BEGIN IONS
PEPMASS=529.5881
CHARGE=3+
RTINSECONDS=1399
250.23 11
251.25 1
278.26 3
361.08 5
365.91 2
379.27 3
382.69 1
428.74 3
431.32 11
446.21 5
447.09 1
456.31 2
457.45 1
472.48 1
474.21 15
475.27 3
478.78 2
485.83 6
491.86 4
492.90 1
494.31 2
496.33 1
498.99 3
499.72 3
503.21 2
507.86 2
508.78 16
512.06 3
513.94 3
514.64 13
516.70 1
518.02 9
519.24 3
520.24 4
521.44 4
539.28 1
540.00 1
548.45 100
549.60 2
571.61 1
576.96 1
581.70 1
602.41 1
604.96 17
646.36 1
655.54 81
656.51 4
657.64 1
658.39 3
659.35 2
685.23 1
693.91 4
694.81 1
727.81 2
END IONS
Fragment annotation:
278.26,b2
379.27,b3
474.21,b4-H2O
475.27,b4-H2O+i
499.72,y8^2
548.45,y9^2
604.96,y10^2 or b10-H2O^2
655.54,y11^2
Suggested sequence: (+57.02)-GYTLPPHC(+57.02)SRGER (0.65)

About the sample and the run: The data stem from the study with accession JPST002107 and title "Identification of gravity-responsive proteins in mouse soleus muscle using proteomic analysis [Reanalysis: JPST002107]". The sample was prepared from Mus musculus. Proteomic study of mouse soleus muscle under altered gravity (spaceflight, hypergravity and hindlimb unloading) to find gravity-responsive proteins linked to muscle and bone loss. Muscles from male C57BL/6J mice were analysed against matched controls, and soluble and insoluble protein fractions appear to have been measured separately. Digestion enzyme: trypsin. Instrument used: LTQ Orbitrap Elite. Fragmentation used: CID. Fragment m/z values are accurate only to about 0.5.